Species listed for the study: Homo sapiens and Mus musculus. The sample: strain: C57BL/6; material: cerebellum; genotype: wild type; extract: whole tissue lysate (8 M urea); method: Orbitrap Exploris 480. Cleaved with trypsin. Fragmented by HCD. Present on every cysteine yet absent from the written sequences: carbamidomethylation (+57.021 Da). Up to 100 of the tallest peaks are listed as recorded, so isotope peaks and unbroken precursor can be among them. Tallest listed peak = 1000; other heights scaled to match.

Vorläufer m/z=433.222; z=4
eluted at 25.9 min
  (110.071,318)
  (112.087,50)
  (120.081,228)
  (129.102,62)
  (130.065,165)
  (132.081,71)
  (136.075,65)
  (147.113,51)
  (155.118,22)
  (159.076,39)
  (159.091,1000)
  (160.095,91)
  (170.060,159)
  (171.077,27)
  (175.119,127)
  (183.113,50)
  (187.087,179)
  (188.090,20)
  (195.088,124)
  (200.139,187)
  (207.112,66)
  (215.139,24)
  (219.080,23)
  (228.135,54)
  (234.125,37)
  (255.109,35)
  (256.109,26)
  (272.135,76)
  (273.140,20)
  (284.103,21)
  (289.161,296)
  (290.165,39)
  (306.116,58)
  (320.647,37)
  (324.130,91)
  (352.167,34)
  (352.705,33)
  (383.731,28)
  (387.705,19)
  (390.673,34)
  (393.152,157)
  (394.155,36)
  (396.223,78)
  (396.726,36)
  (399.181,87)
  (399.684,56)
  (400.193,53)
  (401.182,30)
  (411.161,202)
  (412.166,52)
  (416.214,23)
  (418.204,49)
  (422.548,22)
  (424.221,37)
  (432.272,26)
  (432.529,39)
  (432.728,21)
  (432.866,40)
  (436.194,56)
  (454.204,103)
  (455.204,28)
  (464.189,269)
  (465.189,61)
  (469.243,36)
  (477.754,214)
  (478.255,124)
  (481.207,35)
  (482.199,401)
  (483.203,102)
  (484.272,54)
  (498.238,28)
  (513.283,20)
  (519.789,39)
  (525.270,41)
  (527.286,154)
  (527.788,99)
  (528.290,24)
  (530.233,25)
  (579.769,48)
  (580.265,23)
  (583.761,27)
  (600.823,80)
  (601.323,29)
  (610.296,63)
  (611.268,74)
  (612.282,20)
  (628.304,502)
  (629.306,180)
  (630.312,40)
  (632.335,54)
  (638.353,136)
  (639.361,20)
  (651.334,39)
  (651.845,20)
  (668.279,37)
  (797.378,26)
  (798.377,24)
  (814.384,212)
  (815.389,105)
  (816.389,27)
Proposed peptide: WNQTFVYSHVHRR, secure
Modifications: none | Chemical formula: C79H112N26O19 | Monoisotopic mass: 1728.8597 Da | Neutral mass: 1728.859 Da | Stretches of unproven order: W1-T4, H9-R12
Peak identities:
110.071,immonium H
112.087,immonium R-NH3
120.081,immonium F
136.075,immonium Y
159.091,immonium W
160.095,immonium W isotope
175.119,y1
284.103,b2-NH3
352.705,y5++
387.705,y6-NH3++
396.223,y6++
396.726,y6++ isotope
469.243,y7-NH3++
477.754,y7++
478.255,y7++ isotope
527.286,y8++
527.788,y8++ isotope
528.290,y8++ 2nd isotope
530.233,b4
600.823,y9++
601.323,y9++ isotope